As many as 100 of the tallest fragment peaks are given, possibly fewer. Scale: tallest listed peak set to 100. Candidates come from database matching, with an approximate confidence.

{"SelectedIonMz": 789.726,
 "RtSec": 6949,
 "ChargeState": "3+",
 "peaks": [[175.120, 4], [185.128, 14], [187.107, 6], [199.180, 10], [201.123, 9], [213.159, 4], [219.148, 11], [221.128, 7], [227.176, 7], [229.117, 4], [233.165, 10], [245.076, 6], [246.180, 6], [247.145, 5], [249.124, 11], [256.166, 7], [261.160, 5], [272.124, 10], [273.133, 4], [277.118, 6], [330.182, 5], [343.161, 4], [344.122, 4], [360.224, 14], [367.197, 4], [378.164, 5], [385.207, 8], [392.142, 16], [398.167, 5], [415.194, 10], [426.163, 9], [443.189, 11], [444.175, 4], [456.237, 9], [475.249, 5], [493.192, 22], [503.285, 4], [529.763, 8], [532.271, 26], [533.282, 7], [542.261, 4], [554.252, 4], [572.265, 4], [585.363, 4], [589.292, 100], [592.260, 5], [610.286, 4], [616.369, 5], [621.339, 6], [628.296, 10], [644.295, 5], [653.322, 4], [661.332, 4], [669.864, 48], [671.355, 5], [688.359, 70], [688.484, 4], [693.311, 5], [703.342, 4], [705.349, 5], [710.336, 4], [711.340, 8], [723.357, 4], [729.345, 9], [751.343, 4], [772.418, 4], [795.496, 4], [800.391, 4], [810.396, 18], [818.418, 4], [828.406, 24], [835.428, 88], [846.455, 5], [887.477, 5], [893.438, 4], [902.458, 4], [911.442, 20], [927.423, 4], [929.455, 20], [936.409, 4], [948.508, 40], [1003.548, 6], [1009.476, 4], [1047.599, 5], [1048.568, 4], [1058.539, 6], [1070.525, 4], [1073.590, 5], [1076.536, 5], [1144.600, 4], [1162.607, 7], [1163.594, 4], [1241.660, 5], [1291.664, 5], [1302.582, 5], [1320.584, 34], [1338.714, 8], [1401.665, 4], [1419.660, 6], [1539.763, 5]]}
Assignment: LAAEAGDTVTFEDVLFVGGDNVK
Probability correct: 0.99
Also possible: none
Chemical formula: C105H163N25O37
Matched intensity: 66%
Bond coverage: 17 of 22
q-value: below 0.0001
Source protein: Large ribosomal subunit protein bL21 (rplU, A0ABN3ZBU0)
Residues: 25-47
Taxon: Bacillus atrophaeus
Labelled peaks:
  185.128 b2
  201.123 internal-TV
  213.159 internal-VL
  219.148 internal-FV-CO
  221.128 internal-TF-CO
  233.165 internal-LF-CO
  245.076 internal-ED
  246.180 y2
  247.145 internal-FV
  249.124 internal-TF
  256.166 b3
  261.160 internal-LF
  272.124 internal-AAE
  277.118 internal-FE
  343.161 internal-AAEA
  360.224 y3
  367.197 b4-H2O
  378.164 internal-TFE
  385.207 b4
  392.142 internal-FED
  475.249 y4
  493.192 internal-TFED
  532.271 y5
  572.265 y6-NH3
  589.292 y6
  610.286 b7-H2O
  628.296 b7
  688.359 y7
  729.345 b8
  810.396 b9-H2O
  828.406 b9
  835.428 y8
  911.442 b10-H2O
  929.455 b10
  948.508 y9
  1144.600 y11-H2O
  1162.607 y11
  1302.582 b13-H2O
  1320.584 b13
  1419.660 b14
  1539.763 y14

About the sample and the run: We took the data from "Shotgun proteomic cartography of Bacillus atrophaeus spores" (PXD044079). Species sampled: Bacillus atrophaeus ATCC 9372. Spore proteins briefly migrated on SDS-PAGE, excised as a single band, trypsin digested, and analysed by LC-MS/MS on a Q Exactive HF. Experimental condition: strain: ATCC 9372; material: spores; extract: SDS-PAGE single band, trypsin digest. Digestion: trypsin. The instrument was Q Exactive HF.